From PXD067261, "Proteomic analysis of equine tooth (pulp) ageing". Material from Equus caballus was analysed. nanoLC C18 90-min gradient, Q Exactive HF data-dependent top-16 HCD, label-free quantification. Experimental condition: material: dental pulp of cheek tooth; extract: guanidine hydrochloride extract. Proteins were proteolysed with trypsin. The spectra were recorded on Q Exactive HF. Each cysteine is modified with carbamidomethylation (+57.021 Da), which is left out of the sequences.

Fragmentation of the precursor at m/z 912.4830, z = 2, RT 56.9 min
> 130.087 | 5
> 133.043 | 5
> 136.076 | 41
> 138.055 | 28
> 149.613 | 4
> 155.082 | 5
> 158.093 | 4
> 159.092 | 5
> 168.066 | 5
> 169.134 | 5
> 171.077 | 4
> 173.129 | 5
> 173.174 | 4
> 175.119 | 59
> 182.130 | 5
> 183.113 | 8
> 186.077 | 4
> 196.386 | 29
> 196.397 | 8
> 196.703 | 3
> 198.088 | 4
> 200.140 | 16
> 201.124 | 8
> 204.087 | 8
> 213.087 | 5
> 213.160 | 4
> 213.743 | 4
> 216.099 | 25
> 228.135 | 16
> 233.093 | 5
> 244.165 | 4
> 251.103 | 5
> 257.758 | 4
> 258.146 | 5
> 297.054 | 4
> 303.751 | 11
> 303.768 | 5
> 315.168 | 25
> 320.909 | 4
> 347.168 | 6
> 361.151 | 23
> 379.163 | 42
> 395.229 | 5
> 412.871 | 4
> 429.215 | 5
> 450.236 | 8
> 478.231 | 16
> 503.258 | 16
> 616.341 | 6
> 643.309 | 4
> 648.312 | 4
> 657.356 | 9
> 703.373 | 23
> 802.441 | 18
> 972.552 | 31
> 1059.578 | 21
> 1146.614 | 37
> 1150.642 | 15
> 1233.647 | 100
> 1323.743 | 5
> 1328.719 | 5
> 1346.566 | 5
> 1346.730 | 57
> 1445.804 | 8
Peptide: YSQVISSSGIVSLGVGDR
Assignment confidence: very high, 99%
Elemental formula: C78H130N22O28
Mass error: +4.9 ppm
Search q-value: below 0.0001
From protein: Collagen alpha-3(VI) chain (COL6A3, A0A5F5PTP6)
Position in protein: 1665-1682
Species: Equus caballus
Observed mass: 1822.951 Da
Stretches of unproven order: Y1-S2, G9-I10, G14-V15, G16-D17
Annotated peaks: y13 1233.647 | y1 175.119 | y14 1346.730 | b3 379.163 | imm Y 136.076 | y12 1146.614 | y10 972.552 | SQ internal 216.099 | SQV internal 315.168 | y7 703.373 | b3-H2O 361.151 | y11 1059.578 | y8 802.441 | y5 503.258 | QV internal 228.135 | b4 478.231 | QV-CO internal 200.140 | y15 1445.804 | a4 450.236 | IS-H2O internal 183.113 | IS internal 201.124 | y6 616.341 | y3 347.168 | IS-CO internal 173.129 | y14-H2O 1328.719 | y4-NH3 429.215 | b2-H2O 233.093 | SGI internal 258.146 | b2 251.103 | VI internal 213.160 | y1-NH3 158.093 | SQ-H2O internal 198.088